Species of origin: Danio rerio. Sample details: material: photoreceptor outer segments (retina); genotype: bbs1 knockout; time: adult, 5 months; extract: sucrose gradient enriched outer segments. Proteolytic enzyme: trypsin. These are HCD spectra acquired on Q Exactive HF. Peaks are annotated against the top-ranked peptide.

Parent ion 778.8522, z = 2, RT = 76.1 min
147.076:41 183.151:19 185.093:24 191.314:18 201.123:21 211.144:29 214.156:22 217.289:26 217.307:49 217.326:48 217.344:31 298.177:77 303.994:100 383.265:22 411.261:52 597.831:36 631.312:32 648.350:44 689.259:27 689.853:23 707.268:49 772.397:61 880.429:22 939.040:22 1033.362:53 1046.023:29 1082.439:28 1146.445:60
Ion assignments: y8 1033.362, y9 1146.445, b2 185.093, b3 298.177, b4 411.261, a4 383.265
Possible peptides:
1. SPLIIFSDC(cam)DM(ox)DK (strong, 90%)
PTMs: carbamidomethylation on C9 and oxidation on M11 | Chemical formula: C66H105N15O24S2 | Precursor mass error: +0.0 ppm | Explained intensity: 27% | Cleavages seen: 4 of 12 | Protein match: 10-formyltetrahydrofolate dehydrogenase (aldh1l2, A0A8M1RK21) | Taxon: Danio rerio | Neutral mass: 1555.690 Da | Order not fixed by the main ion series: S1-P2, F6-K13